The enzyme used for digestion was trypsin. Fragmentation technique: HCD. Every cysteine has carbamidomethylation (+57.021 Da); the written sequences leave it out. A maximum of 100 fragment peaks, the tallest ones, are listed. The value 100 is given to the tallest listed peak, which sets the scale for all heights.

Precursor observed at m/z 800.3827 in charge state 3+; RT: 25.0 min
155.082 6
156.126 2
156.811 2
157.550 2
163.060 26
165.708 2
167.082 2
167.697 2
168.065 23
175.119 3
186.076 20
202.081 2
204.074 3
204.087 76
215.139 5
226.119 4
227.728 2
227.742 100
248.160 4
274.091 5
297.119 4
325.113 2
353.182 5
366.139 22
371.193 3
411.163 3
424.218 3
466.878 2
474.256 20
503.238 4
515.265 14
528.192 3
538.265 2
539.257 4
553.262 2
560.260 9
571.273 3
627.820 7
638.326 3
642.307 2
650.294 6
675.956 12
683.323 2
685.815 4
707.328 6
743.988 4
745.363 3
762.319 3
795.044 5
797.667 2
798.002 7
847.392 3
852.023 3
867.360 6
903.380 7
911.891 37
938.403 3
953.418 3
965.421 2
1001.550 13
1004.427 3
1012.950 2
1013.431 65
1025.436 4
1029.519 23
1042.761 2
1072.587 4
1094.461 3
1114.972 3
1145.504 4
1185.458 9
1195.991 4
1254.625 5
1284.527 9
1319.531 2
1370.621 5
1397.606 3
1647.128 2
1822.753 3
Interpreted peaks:
y2 248.160
y4 474.256
y10 1029.519
y10 2+ 515.265
y13 1254.625
y13 2+ 627.820
b3 371.193
b5 571.273
b6 642.307
b11 1145.504
b14 1370.621
b3-H2O 353.182
b4-H2O 424.218
b5-H2O 553.262
a2 215.139
Top candidate: ELQAEATSSNNPGAPGTNSVPETK
Assignment confidence: 90%
Also possible: -
Calculated monoisotopic mass: 2398.1248 Da | Precursor error: +0.6 ppm | Matched intensity: 15% | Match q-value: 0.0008 | Residues whose order the peaks leave open: E1-Q3, A4-E5, T7-N11, P12-A14, P15-V20, P21-E22, T23-K24